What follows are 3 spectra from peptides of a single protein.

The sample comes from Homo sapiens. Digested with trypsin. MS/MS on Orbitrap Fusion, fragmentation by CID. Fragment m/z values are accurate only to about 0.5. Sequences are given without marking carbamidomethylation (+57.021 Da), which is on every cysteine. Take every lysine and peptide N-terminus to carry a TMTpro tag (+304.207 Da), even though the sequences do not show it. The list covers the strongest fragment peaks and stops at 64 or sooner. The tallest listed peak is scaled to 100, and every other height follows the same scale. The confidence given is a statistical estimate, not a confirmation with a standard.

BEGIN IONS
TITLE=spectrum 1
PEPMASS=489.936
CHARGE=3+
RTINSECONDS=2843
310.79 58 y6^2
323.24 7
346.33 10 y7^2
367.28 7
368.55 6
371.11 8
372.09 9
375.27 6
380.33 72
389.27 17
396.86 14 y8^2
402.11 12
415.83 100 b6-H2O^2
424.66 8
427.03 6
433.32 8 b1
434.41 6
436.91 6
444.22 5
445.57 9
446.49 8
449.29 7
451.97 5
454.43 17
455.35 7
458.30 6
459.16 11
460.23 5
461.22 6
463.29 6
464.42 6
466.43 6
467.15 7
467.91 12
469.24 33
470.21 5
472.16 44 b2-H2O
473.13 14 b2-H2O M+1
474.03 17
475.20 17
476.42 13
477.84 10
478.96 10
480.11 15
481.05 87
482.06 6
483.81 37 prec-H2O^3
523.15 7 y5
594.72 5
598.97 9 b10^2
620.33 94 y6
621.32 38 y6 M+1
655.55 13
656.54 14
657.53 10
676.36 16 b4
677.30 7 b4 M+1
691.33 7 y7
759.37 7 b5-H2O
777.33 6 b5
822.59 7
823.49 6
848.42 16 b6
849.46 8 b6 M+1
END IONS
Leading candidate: QGSVTAPGGHPR
Chance of being right: 99%

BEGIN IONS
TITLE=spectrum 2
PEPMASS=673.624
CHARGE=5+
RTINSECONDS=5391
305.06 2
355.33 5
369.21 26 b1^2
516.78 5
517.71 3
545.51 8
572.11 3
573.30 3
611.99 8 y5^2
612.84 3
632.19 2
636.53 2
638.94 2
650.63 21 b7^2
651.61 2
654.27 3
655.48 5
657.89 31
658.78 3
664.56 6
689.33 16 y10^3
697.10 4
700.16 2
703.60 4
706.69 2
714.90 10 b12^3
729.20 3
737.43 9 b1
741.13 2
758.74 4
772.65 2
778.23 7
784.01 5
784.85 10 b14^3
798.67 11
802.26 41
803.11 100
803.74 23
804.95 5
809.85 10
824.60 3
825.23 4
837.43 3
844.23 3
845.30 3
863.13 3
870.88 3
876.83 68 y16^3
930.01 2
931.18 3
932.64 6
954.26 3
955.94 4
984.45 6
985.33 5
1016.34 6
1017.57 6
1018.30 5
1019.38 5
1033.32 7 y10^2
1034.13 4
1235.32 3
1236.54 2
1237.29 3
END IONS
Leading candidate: KPPTGPLPPSKEPLKEK
Chance of being right: 90%

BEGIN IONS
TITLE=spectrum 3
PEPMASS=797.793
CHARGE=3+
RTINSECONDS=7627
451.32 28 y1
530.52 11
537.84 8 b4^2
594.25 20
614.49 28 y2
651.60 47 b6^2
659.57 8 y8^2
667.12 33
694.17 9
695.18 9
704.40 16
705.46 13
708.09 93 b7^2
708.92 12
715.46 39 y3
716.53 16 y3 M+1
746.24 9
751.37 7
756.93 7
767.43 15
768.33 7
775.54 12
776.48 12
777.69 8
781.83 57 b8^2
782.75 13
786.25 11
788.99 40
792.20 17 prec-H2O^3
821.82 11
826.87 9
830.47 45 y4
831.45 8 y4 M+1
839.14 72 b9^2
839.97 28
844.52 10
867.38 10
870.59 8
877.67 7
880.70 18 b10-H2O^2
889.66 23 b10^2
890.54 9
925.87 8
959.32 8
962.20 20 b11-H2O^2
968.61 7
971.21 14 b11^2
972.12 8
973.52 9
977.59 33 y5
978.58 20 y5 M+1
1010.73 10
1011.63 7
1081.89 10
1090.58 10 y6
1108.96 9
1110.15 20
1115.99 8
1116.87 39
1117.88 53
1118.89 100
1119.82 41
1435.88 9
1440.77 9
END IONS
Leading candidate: KYSSLNLFDTYK
Chance of being right: 99%

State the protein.
Protein PRRC2A (PRRC2A, P48634).